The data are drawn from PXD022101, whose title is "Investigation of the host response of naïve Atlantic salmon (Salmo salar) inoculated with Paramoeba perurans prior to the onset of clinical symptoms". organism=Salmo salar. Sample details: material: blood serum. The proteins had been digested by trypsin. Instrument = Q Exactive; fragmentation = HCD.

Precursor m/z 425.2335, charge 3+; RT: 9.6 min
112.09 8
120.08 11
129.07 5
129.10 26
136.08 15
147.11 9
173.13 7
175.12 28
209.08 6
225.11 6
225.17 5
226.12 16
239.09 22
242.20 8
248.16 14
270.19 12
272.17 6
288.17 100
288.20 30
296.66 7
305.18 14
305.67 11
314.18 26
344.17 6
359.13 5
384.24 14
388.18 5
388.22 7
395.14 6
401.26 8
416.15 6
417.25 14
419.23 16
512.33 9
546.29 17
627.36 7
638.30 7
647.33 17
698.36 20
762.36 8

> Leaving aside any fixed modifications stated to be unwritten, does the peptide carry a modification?
No, nothing to report.

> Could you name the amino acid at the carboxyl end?
R, that is, arginine.

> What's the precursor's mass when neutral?
The value is 1272.679 Da, the product of (m/z − 1.00728) and 3.

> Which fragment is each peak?
175.12 [y1], 288.20 [y2], 417.25 [y3], 546.29 [y4], 647.33 [y5], 762.36 [y6], 270.19 [b2], 384.24 [b3], 512.33 [b4], 627.36 [b5], 314.18 [b5 2+], 248.16 [b4-NH3 2+], 305.18 [b5-H2O 2+], 305.67 [b5-NH3 2+], 242.20 [a2], 419.23 [parent-H2O 3+], 112.09 [immonium R-NH3]

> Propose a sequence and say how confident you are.
1) RLNKDTEEIR [99%]

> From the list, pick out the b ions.
b2, b3, b4 and b5.

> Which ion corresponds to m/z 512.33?
The ion b4 accounts for m/z 512.33: the first 4 residues (RLNK), charge 1+.